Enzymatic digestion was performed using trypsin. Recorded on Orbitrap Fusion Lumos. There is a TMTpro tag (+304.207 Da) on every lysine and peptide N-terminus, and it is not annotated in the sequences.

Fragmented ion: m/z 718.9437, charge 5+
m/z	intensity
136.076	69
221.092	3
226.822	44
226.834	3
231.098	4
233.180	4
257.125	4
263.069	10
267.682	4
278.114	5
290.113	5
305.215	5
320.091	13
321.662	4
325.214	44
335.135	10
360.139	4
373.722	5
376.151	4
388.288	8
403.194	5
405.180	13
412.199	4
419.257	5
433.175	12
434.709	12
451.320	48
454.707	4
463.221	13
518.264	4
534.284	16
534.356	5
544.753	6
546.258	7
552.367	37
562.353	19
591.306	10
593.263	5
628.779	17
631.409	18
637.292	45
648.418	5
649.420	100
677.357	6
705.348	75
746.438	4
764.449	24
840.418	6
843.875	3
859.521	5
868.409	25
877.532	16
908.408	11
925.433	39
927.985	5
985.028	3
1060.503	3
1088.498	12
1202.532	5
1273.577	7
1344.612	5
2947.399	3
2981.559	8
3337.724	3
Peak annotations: 136.076 [imm(Y)], 221.092 [internal YG], 231.098 [internal TE], 257.125 [internal NAA], 263.069 [internal DM[+15.9949]], 267.682 [y2-H2O(2+)], 278.114 [internal NY], 305.215 [tag ion], 320.091 [internal DM[+15.9949]G], 325.214 [y3(2+)], 335.135 [internal GNY], 360.139 [internal TEE], 373.722 [y4-H2O(2+)], 376.151 [internal IDM[+15.9949]], 419.257 [b2], 433.175 [internal IDM[+15.9949]G], 451.320 [y1], 534.284 [b3], 534.356 [y2-H2O], 552.367 [y2], 591.306 [b4], 631.409 [y3-H2O], 649.420 [y3], 677.357 [a5], 705.348 [b5], 746.438 [y4-H2O], 764.449 [y4], 840.418 [a6], 859.521 [y5-H2O], 868.409 [b6], 877.532 [y5], 908.408 [b7-NH3], 925.433 [b7], 1060.503 [a8], 1088.498 [b8], 1202.532 [b9], 1273.577 [b10], 1344.612 [b11]
Potential peptides: {"GGDGNYGYNAATEEYGNMIDM[+15.9949]GILDPTK": "65%", "GGDGNYGYNAATEEYGNM[+15.9949]IDMGILDPTK": "35%"}
The doubt is over which residue is modified.
Observed mass: 3589.682 Da